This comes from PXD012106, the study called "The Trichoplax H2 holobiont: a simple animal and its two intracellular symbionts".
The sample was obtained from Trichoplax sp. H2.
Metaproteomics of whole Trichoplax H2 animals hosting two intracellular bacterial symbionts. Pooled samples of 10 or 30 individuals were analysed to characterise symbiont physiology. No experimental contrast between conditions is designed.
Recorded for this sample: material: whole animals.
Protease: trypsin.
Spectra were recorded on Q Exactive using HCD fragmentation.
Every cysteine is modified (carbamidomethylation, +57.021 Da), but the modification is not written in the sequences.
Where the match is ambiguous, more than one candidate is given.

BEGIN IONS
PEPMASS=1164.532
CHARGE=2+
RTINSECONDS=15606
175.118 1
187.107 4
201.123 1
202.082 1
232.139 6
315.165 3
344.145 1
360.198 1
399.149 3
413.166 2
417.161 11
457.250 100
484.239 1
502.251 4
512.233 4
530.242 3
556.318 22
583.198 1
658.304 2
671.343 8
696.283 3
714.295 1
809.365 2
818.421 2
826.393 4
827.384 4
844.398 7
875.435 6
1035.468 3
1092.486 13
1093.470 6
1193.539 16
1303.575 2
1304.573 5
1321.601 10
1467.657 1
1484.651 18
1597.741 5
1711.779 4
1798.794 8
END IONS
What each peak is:
- y1+, 175.118
- y2+, 232.139
- y3+, 360.198
- y4+, 457.250
- y5+, 556.318
- y6+, 671.343
- y7+, 818.421
- y8+, 875.435
- y9+, 1035.468
- y10+, 1092.486
- y11+, 1193.539
- y12+, 1321.601
- y13+, 1484.651
- y14+, 1597.741
- y15+, 1711.779
- y16+, 1798.794
- b2+, 187.107
- b4+, 417.161
- b5+, 530.242
- b8+, 844.398
- y12-H2O+, 1303.575
- y12-NH3+, 1304.573
- b4-H2O+, 399.149
- b5-H2O+, 512.233
- b7-NH3+, 714.295
- b8-H2O+, 826.393
- b8-NH3+, 827.384
- a5+, 502.251
- internal-IS, 201.123
- internal-SN, 202.082
- internal-ISN, 315.165
- internal-DDI, 344.145
Proposed peptide: SVDDISNLYQTGCGFDVPQGR
ID confidence: high, 99%
Next best: -
Elemental formula: C98H150N28O36S | Bonds covered: 18 of 20 | Precursor neutral mass: 2327.049 Da | Stretches of unproven order: S1-V2